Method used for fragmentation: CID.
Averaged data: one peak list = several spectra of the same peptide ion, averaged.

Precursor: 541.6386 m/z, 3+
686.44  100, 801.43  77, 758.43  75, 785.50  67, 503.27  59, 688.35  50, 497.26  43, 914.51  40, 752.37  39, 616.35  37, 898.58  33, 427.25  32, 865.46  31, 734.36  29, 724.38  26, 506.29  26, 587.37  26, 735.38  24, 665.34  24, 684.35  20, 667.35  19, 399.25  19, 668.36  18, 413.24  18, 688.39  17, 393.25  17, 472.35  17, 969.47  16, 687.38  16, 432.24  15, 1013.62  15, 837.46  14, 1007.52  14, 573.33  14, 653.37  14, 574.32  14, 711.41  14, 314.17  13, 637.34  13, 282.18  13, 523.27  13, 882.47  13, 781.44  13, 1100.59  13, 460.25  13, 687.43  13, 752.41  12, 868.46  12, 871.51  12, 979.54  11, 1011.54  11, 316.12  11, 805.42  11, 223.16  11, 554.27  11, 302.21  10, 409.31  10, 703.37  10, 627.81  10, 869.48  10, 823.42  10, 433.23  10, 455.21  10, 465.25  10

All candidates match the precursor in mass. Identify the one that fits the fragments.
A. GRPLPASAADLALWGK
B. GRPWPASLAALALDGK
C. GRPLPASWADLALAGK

The answer is B, GRPWPASLAALALDGK. Number of matched b and y ions: 2 for A, 12 for B and 4 for C.

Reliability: near certain
Matched peaks:
413.24 int. LALD
427.25 y9-H2O^2
432.24 y4
433.23 b8^2
497.26 b4
503.27 y5
506.29 y11-H2O^2
616.35 y6
637.34 a6
665.34 b6
687.38 y7
724.38 a7
734.36 b7-H2O
735.38 b7-H2O isotope
752.37 b7
758.43 y8
837.46 a8
865.46 b8
871.51 y9
979.54 a10
1007.52 b10